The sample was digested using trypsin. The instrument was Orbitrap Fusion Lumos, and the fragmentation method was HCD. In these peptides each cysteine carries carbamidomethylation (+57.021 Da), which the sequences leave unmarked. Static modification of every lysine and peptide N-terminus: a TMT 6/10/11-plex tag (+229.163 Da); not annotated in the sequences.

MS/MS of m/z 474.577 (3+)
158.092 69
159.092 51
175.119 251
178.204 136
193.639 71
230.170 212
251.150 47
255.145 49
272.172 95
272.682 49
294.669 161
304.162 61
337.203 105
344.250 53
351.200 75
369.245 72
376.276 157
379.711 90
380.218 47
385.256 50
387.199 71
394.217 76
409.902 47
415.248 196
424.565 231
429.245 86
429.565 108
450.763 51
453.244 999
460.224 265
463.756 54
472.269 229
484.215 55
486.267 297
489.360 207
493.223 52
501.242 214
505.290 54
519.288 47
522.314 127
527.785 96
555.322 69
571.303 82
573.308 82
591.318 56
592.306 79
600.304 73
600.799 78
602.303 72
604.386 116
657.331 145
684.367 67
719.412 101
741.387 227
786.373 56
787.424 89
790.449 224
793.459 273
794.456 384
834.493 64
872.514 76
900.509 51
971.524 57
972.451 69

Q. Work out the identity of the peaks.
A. 175.12 -> y1 +R | 304.16 -> y2 +E | 193.64 -> b1^2 +R | 351.20 -> b3^2 +WE | 379.71 -> b4^2 +G | 429.25 -> b5^2 +V | 971.52 -> b6 +N | 486.27 -> b6^2 | 158.09 -> y1-NH3 | 387.20 -> y3-CH4SO | 501.24 -> y4-CH4SO | 657.33 -> y6-CH4SO | 786.37 -> y7-CH4SO | 972.45 -> y8-CH4SO | 555.32 -> b2-NH3 | 684.37 -> b3-NH3 | 741.39 -> b4-NH3 | 453.24 -> p-CH4SO^3 | 159.09 -> immonium W | 230.17 -> cleaved tag

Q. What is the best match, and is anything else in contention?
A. RWEGVNM(ox)ER (confidence 99%)

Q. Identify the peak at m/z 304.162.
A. m/z 304.162 is assigned as y2, that is, the last 2 residues (ER), charge 1+.

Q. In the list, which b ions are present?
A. b1, b3, b4, b5 and b6.

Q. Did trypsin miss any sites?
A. 1 altogether: after R1.

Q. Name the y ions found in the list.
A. y1 and y2.